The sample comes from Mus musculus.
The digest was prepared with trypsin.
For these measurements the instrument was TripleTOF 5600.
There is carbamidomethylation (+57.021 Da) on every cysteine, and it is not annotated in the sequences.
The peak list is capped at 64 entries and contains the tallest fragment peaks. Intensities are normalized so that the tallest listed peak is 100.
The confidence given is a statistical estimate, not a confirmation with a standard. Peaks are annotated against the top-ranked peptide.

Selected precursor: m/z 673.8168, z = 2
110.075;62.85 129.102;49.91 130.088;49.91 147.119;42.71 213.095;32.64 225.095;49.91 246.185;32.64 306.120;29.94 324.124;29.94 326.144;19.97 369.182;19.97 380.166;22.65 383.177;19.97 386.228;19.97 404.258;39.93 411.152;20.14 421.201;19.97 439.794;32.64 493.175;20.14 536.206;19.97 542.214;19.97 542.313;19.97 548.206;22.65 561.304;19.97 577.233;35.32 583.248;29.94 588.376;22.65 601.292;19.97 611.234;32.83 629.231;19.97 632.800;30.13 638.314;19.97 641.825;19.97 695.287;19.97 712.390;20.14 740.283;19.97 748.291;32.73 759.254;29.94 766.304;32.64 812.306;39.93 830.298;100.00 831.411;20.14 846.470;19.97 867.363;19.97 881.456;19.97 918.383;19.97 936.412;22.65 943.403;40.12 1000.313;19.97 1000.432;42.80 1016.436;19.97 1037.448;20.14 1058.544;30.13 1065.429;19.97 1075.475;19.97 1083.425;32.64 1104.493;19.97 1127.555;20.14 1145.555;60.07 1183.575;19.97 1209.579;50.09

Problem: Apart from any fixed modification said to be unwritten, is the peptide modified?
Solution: Yes; oxidation on M4.

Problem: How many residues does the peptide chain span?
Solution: 12 residues.

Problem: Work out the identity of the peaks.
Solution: 246.185 [y2], 404.258 [y4], 588.376 [y6], 846.470 [y8], 1209.579 [y11], 225.095 [b2], 759.254 [b6], 830.298 [b7], 943.403 [b8], 1000.432 [b9], 129.102 [y1-18], 130.088 [y1-17], 1058.544 [y10-64], 766.304 [b7-64], 812.306 [b7-18], 936.412 [b9-64], 1083.425 [b10-18], 542.214 [b10-18^2], 326.144 [a3], 641.825 [precursor-64^2], 110.075 [immonium H]

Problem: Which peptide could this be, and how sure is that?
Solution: HSEM[+15.9949]EEAIGTVK
Probability: 0.99